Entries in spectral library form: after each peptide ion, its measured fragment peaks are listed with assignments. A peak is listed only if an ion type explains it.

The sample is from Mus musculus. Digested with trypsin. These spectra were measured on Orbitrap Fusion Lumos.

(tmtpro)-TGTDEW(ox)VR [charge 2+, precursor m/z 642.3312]
158.092:6 [y1-NH3]
175.118:54 [y1]
257.160:9 [y2-NH3]
274.186:8 [y2]
305.214:8 [cleaved tag]
314.112:4 [internal EW(ox)-H2O]
332.124:4 [internal EW(ox)]
403.145:4 [internal GTDE]
406.261:9 [b1]
447.149:3 [internal DEW(ox)]
458.250:16 [y3-H2O]
459.233:4 [y3-NH3]
463.283:4 [b2]
476.260:21 [y3]
564.331:5 [b3]
587.291:11 [y4-H2O]
605.303:100 [y4]
679.357:54 [b4]
703.301:4 [y5-NH3]
720.330:6 [y5]
780.405:8 [a5]
808.400:42 [b5]
861.371:3 [y7-NH3]
878.399:10 [y7]
1010.473:17 [b6]
Chance of being right: 0.90

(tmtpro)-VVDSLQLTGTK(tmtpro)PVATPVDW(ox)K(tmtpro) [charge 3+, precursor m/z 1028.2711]
169.133:6 [internal PV-CO]
197.128:5 [internal PV]
305.214:47 [cleaved tag]
312.155:4 [internal PVD]
369.213:4 [internal PVAT]
376.287:18 [a1]
404.282:51 [b1]
451.319:27 [y1]
503.350:19 [b2]
591.377:6 [internal GTK(tmtpro)]
618.377:43 [b3]
635.383:100 [y2-H2O]
653.393:38 [y2]
687.397:4 [b4-H2O]
692.425:7 [internal TGTK(tmtpro)]
705.409:23 [b4]
768.419:20 [y3]
790.499:6 [a5]
800.483:6 [b5-H2O]
818.493:23 [b5]
918.556:7 [a6]
946.548:43 [b6]
964.540:53 [y5]
1051.623:3 [b15-NH3^2]
1065.587:16 [y6]
1136.625:11 [y7]
1142.666:3 [b8-H2O]
1160.681:11 [b8]
1300.738:3 [b10-H2O]
1314.735:5 [y9-H2O]
1318.756:5 [b10]
1332.746:23 [y9]
1723.057:7 [a11]
1733.043:7 [b11-H2O]
1751.052:19 [b11]
1765.044:5 [y10]
1947.174:9 [b13]
2018.211:5 [b14]
2430.401:4 [b18]
Chance of being right: 0.90

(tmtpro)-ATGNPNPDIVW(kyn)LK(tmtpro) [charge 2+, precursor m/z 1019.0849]
212.102:10 [internal NP]
305.214:39 [cleaved tag]
326.169:10 [internal PDI]
348.256:34 [a1]
376.250:56 [b1]
451.319:88 [y1]
477.298:18 [b2]
534.318:13 [b3]
564.403:31 [y2]
620.366:21 [a4]
648.363:100 [b4]
737.452:15 [y3-NH3]
754.476:51 [y3]
831.462:10 [y12^2]
853.544:28 [y4]
859.457:48 [b6]
966.623:10 [y5]
1054.511:8 [b8-NH3]
1071.540:22 [b8]
1178.704:28 [y7]
1184.623:15 [b9]
1283.683:13 [b10]
1389.801:9 [y9]
Chance of being right: 0.90

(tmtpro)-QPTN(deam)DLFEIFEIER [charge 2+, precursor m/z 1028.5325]
120.080:16 [imm. F]
175.118:33 [y1]
215.139:8 [internal EI-CO]
243.133:10 [internal EI]
287.136:7 [y2-NH3]
305.214:30 [cleaved tag]
390.201:11 [internal LFE]
405.278:31 [a1]
417.245:13 [y3]
433.273:100 [b1]
631.371:10 [b3]
746.399:9 [b4]
806.440:17 [y6]
861.424:11 [b5]
974.511:11 [b6]
1082.549:8 [y8]
1195.638:45 [y9]
1250.612:12 [b8]
1310.659:69 [y10]
1425.688:30 [y11]
1526.722:7 [y12]
1623.783:38 [y13]
Chance of being right: 0.99